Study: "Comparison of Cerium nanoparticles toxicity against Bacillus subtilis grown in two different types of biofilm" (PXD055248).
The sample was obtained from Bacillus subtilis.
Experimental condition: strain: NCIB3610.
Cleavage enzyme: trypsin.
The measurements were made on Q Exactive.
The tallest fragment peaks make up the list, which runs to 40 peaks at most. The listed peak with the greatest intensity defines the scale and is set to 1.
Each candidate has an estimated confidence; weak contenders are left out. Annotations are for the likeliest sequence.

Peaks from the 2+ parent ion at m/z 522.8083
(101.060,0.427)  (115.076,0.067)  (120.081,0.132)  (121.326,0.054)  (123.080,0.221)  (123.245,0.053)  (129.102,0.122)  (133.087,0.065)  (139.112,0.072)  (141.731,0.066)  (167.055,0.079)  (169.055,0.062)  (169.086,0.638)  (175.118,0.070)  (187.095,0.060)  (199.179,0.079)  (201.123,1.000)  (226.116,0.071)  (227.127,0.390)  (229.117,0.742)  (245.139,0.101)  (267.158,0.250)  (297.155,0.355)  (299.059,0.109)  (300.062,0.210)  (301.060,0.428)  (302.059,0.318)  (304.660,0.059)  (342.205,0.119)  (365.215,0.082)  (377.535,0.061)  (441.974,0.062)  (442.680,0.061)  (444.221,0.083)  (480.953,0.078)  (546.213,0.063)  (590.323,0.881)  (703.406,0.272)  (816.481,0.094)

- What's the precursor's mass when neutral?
  1043.602 Da, i.e. (m/z − 1.00728) × 2.

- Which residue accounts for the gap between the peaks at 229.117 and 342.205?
  Delta = 113.088; match: leucine or isoleucine (L/I) (residue mass 113.084).

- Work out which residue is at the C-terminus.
  K (lysine).

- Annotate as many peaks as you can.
  365.215  y3
590.323  y5
703.406  y6
816.481  y7
229.117  b2
342.205  b3
129.102  y1-H2O
201.123  a2
297.155  internal PQA
444.221  internal PQAF
120.081  F immonium

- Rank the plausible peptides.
    DLLLPQAFK, probability 95%

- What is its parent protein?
  Arginine transport system permease protein ArtQ (artQ, P54536), residues 136 to 144.